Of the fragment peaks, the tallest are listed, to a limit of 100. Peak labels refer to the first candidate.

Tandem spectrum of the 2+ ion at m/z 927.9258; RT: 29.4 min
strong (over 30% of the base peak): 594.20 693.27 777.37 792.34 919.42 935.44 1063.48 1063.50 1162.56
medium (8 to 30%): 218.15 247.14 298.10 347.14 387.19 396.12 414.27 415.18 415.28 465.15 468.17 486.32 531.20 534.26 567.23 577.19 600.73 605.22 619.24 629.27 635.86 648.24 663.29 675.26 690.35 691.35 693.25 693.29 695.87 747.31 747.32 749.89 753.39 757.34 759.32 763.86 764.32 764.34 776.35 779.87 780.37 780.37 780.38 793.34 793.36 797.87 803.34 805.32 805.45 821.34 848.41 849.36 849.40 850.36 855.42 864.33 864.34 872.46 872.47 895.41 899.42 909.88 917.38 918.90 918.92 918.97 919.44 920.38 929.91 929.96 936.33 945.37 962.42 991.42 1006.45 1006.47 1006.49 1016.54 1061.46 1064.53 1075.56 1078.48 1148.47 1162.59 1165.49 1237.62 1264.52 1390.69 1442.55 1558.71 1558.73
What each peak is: DAEV internal = 415.18 | b5+ = 594.20 | b6-H2O+ = 675.26 | y8+ = 690.35 | b6+ = 693.27 | a7+ = 764.34 | y9+ = 777.37 | y18-H2O++ = 779.87 | y18-NH3++ = 780.37 | b7+ = 792.34 | y10+ = 848.41 | b8+ = 849.36 | prec-H2O++ = 918.92 | prec-NH3++ = 919.42 | b9+ = 920.38 | y11+ = 935.44 | y12+ = 1006.47 | y13+ = 1063.50 | b11+ = 1078.48 | y14+ = 1162.56 | b12+ = 1165.49 | y16+ = 1390.69 | y18-H2O+ = 1558.73
First choice: YDDAEVVGASASGGGDSAVK, fairly confident, 90%
Elemental formula: C76H119N21O33
Calculated monoisotopic mass: 1853.8279 Da
Precursor mass error: +4.9 ppm
Matched intensity: 39%
Bond coverage: 9 of 19
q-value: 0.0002
Species: Candidatus Lokiarchaeum
Measured neutral mass: 1853.837 Da
Order not shown by the fragments: Y1-A4, G13-K20

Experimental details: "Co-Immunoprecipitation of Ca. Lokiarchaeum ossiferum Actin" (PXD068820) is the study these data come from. Sample: Candidatus Lokiarchaeum ossiferum. Sample details: material: formaldehyde-crosslinked cell lysate; treatment: anti-Lokiactin antibody pull-down; extract: immunoprecipitation, on-bead digest. Proteolysis: trypsin. The instrument used was timsTOF HT.